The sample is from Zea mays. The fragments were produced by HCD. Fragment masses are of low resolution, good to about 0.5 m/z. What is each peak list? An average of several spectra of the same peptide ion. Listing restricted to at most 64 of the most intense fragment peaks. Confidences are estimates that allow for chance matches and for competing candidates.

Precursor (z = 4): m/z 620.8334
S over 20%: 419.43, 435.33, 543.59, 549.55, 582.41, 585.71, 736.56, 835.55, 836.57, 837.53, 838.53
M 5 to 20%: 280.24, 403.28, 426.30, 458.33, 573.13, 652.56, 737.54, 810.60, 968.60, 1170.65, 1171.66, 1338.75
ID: ALLHFPGVPPIPASDMPHTVLDR (90%)
Modifications: none; Elemental formula: C114H178N30O30S; Theoretical neutral mass: 2479.3046 Da; Explained intensity: 87%
Marked peaks:
- b3-18, 280.24
- y3, 403.28
- y7^2, 419.43
- b4, 435.33
- y15^3, 549.55
- b5, 582.41
- y10^2, 585.71
- b7, 736.56
- b7+i, 737.54
- b8, 835.55
- b8+i, 836.57
- y7, 837.53
- y7+i, 838.53
- y8, 968.60
- y10, 1170.65
- y10+i, 1171.66
- y12, 1338.75